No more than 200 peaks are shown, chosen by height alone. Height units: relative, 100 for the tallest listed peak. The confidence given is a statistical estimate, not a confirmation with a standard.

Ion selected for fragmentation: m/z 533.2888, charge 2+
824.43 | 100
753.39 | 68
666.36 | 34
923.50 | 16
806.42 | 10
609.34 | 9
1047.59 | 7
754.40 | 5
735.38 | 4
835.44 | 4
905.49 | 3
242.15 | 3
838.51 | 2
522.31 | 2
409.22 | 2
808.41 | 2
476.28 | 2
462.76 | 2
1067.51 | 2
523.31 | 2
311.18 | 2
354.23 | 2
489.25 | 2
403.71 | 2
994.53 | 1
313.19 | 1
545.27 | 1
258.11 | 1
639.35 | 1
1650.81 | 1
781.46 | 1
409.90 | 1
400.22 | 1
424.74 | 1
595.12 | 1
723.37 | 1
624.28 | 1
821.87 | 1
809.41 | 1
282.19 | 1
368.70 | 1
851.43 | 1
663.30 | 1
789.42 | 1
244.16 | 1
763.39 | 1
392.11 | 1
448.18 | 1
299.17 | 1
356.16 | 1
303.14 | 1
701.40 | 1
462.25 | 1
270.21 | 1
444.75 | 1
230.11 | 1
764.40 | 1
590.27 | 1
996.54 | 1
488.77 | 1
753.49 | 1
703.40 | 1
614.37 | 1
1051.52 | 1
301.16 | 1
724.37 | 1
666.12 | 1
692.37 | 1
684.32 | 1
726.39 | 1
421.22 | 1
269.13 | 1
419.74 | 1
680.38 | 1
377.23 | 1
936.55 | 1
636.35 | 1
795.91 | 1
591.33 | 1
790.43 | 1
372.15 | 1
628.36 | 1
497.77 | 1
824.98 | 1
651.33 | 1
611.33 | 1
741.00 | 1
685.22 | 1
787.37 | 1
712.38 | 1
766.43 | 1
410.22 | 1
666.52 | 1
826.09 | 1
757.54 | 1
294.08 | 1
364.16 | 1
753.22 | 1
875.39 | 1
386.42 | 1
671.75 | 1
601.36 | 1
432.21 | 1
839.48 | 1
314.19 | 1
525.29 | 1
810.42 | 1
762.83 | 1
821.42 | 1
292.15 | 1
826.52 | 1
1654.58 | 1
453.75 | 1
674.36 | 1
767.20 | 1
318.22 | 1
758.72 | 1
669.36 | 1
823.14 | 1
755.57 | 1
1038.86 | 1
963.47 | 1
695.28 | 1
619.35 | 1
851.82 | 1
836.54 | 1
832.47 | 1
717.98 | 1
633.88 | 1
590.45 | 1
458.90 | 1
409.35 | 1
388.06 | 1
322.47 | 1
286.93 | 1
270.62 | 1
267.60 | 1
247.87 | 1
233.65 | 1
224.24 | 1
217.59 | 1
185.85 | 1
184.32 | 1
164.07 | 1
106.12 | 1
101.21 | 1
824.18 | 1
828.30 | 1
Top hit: AAVASGSLSFR (99%)
PTMs: none | Molecular formula: C46H76N14O15 | Calculated mass: 1064.5615 Da | Mass error: +1.5 ppm | Explained intensity: 76% | Cleavages seen: 8 of 10 | Residues the ladder does not order: S9-R11
Fragment assignments: y(3) (409.22), y(4) (522.31), y(5) (609.34), y(6) (666.36), y(7) (753.39), y(8) (824.43), y(9) (923.50), y(9)^2+ (462.25), y(10) (994.53), y(10)^2+ (497.77), b(3) (242.15), b(4) (313.19), b(5) (400.22), y(5)-H2O (591.33), y(7)-H2O (735.38), y(8)-H2O (806.42), y(8)-H2O^2+ (403.71), y(9)-H2O (905.49), y(10)-H2O^2+ (488.77), y(10)-NH3^2+ (489.25), b(8)-H2O (639.35), b(9)-H2O (726.39), y(3) M+1 (410.22), y(4) M+1 (523.31), y(7) M+1 (754.40)

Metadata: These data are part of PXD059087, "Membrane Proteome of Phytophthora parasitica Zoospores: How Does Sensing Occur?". Organism of origin: Phytophthora nicotianae. Sample conditions: material: zoospore flagella membrane fraction; time: zoospore stage; medium: V8 liquid medium, then 2% water agar for 7 days, zoospores released in water; extract: membrane-enriched (Mem-PER), SDS-PAGE gel band in-gel tryptic digest. Protease used: trypsin. The mass spectrometer used for acquisition was timsTOF Pro.